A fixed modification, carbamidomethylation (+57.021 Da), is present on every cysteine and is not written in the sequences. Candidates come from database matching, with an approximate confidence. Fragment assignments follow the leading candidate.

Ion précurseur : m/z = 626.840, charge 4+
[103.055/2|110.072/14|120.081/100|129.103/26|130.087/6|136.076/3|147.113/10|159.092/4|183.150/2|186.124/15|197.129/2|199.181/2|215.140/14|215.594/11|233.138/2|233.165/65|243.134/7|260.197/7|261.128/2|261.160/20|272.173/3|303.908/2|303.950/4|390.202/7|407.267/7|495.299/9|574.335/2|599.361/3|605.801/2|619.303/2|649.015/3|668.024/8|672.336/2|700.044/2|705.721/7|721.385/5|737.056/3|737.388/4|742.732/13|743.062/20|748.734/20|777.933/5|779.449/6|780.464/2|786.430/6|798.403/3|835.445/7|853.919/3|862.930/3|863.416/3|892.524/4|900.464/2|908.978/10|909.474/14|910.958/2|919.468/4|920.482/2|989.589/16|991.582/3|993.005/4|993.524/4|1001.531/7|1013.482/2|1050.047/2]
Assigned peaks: {"immonium H": 110.072, "immonium F": 120.081, "y_1-H2O": 129.103, "y_1-NH3": 130.087, "y_1": 147.113, "internal-GK": 186.124, "internal-LE-CO": 215.140, "a_2": 233.165, "internal-LE": 243.134, "y_2": 260.197, "b_2": 261.160, "b_3": 390.202, "y_3": 407.267, "y_9++": 495.299, "y_17+++": 649.015, "y_18+++": 668.024, "y_19+++": 705.721, "y_13++": 721.385, "y_20+++": 748.734, "y_14++": 777.933, "y_7": 779.449, "y_21+++": 786.430, "b_14-NH3++": 798.403, "y_15++": 835.445, "y_8": 892.524, "y_16-NH3++": 900.464, "y_16++": 908.978, "y_16++ isotope": 909.474, "y_9": 989.589, "b_18++": 993.005, "y_18++": 1001.531}
Proposed sequence: FLEIGKFDLSNNHPLGMAIFLK
P(correct): 99%
Other possibilities: none in contention
Cleavages seen: 16 of 21; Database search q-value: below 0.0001; Protein's organism: Mus musculus; Observed mass: 2503.331 Da

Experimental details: Sample from Mus musculus. Experimental condition: genotype: wild type; health: healthy. Proteolysis: trypsin. Instrument: Q Exactive HF-X (fragmentation by HCD).